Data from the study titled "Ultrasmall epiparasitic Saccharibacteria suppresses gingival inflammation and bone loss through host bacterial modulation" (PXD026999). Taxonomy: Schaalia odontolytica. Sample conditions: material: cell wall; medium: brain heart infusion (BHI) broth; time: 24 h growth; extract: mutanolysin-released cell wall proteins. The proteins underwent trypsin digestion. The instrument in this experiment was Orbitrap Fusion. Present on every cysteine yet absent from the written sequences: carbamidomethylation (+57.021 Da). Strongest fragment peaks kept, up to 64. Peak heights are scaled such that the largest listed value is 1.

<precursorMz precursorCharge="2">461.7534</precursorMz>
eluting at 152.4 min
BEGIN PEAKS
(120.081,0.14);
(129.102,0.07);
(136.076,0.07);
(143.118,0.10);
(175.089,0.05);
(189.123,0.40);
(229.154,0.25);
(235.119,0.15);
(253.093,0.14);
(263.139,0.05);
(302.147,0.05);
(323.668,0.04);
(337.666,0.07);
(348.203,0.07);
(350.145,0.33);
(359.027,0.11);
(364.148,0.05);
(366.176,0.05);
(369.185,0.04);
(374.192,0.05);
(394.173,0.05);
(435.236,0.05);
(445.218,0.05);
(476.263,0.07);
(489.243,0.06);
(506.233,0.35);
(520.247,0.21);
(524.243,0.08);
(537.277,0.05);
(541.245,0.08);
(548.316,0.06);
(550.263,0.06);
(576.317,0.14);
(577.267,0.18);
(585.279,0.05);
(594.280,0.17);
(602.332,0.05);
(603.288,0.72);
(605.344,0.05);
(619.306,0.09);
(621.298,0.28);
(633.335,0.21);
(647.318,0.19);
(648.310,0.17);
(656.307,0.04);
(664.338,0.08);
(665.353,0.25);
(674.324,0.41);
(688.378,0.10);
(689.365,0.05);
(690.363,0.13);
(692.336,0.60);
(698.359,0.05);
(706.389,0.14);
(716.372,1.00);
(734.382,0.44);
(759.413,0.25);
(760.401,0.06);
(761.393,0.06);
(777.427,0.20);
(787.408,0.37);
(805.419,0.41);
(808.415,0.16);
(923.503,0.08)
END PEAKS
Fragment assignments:
y2+ 189.123
b3+ 348.203
internal-PHD 350.145
internal-HDL 366.176
b4-H2O+ 445.218
internal-PHDLG 520.247
a5+ 548.316
b5+ 576.317
a6+ 605.344
internal-PHDLGT 621.298
b6+ 633.335
a7+ 706.389
b7-H2O+ 716.372
b7+ 734.382
a8+ 777.427
b8-H2O+ 787.408
b8+ 805.419
Interpretation: IPHDLGTAV (prob. 98%)
Elemental formula: C41H67N11O13
Matched intensity: 41%
Cleavages seen: 5 of 8
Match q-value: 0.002
Neutral mass: 921.492 Da
Peptide ends: one end was not made by the enzyme